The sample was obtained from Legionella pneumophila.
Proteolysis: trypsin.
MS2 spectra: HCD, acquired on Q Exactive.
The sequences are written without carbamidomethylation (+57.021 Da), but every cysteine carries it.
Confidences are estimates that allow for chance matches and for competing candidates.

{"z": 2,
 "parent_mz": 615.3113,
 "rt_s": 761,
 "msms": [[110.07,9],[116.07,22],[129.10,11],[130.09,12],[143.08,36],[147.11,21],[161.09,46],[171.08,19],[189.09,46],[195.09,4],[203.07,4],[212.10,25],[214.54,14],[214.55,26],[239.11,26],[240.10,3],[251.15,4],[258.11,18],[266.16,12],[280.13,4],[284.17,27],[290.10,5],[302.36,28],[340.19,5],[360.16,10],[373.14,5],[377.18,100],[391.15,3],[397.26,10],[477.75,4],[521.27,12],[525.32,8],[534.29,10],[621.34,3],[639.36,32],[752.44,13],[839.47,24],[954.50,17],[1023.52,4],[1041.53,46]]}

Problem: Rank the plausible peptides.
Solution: STSDSLNQLHK [0.99]

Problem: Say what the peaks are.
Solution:
imm(H)	110.07
y1-18	129.10
y1-17	130.09
y1	147.11
a2	161.09
b2-18	171.08
b2	189.09
SD internal	203.07
LH internal	251.15
b3-18	258.11
y2-18	266.16
y2	284.17
SDS internal	290.10
b4-18	373.14
b4	391.15
y3	397.26
y8^2	477.75
y9^2	521.27
y4	525.32
y5	639.36
y6	752.44
y7	839.47
y8	954.50
y9-18	1023.52
y9	1041.53

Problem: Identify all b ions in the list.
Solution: b2 and b4.

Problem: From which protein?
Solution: Coiled coil domain protein (ceg25, A0A378K4X2), residues 219 to 229.

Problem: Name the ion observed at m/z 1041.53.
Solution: The identity of the m/z 1041.53 peak is y9: the last 9 residues (SDSLNQLHK), charge 1+.

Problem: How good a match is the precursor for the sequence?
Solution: By calculation the m/z is 615.3097, which means an error of +2.7 ppm.